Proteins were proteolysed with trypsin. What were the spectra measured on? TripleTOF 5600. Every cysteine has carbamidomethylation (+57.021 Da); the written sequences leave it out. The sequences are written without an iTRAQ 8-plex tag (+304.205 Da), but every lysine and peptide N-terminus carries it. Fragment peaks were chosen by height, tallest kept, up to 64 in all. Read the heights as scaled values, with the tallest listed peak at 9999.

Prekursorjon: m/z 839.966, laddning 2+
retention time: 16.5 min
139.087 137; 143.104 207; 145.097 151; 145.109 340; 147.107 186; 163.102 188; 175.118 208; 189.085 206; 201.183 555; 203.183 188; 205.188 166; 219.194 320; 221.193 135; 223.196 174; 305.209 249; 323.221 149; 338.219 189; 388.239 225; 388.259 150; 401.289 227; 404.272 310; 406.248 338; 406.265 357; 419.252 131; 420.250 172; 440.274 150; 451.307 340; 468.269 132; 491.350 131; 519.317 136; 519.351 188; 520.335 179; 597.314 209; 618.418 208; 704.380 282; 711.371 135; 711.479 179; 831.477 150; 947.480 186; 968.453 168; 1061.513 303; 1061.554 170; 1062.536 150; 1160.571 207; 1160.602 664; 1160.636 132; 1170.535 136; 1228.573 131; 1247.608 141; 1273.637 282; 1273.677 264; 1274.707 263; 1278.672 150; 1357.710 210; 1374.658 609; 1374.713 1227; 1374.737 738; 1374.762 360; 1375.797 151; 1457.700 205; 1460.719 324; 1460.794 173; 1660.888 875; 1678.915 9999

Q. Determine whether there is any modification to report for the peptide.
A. No modification to report.

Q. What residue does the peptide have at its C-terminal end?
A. Residue: arginine (R).

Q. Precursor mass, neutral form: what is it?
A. Result 1677.917 Da; calc: (m/z − 1.00728) × 2.

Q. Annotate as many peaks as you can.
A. [(175.118, "y1 +R"), (401.289, "y3 +II"), (704.380, "y6 +SSE"), (947.480, "y8 +NE"), (1061.513, "y9 +N"), (1160.602, "y10 +V"), (1273.677, "y11 +I"), (406.265, "b1 +T"), (519.351, "b2 +I"), (618.418, "b3 +V"), (1278.672, "b9"), (1374.713, "b10-17"), (491.350, "a2")]

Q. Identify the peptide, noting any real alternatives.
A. TIVNNESSEIIR - secure